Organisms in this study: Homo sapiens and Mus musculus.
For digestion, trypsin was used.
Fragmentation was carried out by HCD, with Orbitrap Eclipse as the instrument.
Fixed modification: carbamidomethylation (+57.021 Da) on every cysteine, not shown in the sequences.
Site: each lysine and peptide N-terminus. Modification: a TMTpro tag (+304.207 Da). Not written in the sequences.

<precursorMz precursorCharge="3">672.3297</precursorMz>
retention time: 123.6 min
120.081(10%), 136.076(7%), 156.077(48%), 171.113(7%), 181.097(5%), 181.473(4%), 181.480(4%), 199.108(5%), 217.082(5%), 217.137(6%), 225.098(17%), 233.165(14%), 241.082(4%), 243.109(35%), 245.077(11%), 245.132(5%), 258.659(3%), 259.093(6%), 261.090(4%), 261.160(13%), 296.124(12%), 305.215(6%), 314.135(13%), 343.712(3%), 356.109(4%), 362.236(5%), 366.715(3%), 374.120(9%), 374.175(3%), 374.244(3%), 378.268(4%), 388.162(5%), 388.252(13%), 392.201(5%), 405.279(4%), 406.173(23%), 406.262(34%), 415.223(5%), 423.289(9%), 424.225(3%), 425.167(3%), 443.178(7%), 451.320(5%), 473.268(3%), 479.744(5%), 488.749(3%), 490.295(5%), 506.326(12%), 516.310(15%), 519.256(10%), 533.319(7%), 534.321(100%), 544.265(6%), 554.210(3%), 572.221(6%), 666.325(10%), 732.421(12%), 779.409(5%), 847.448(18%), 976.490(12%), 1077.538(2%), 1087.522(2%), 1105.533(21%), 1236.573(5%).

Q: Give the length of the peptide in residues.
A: 14 residues in total.

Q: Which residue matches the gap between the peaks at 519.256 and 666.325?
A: For a gap of 147.069, the match is phenylalanine (F), with residue mass 147.068.

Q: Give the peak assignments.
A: 534.321 = b2; 156.077 = y1; 243.109 = y2; 406.262 = b1; 406.173 = y3; 1105.533 = b7; 847.448 = b5; 225.098 = y2-H2O; 516.310 = b2-H2O; 233.165 = internal-LF-CO; 261.160 = internal-LF; 314.135 = internal-PTD; 296.124 = internal-PTD-H2O; 506.326 = a2; 732.421 = b4; 976.490 = b6; 245.077 = internal-DE; 666.325 = y5; 120.081 = Imm-F; 519.256 = y4; 374.120 = internal-DEE; 443.178 = internal-PTDE; 136.076 = Imm-Y; 171.113 = internal-PT-CO; 217.137 = internal-ML-CO; 259.093 = internal-EE; 572.221 = internal-PTDEE; 305.215 = intact tag; 181.097 = internal-PT-H2O; 392.201 = internal-MLF; 217.082 = internal-TD; 245.132 = internal-ML; 388.162 = y3-H2O; 779.409 = y6; 199.108 = internal-PT; 1236.573 = b8; 241.082 = internal-EE-H2O; 356.109 = internal-DEE-H2O; 378.268 = a1; 261.090 = internal-EM; 424.225 = internal-FIY; 374.175 = internal-EML; 374.244 = internal-LFI; 1087.522 = b7-H2O; 1077.538 = a7

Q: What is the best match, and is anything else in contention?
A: TQPTDEEMLFIYSH
Certainty: high
Next best: none

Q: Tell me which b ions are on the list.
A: b1, b2, b4, b5, b6, b7 and b8.

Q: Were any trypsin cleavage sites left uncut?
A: None.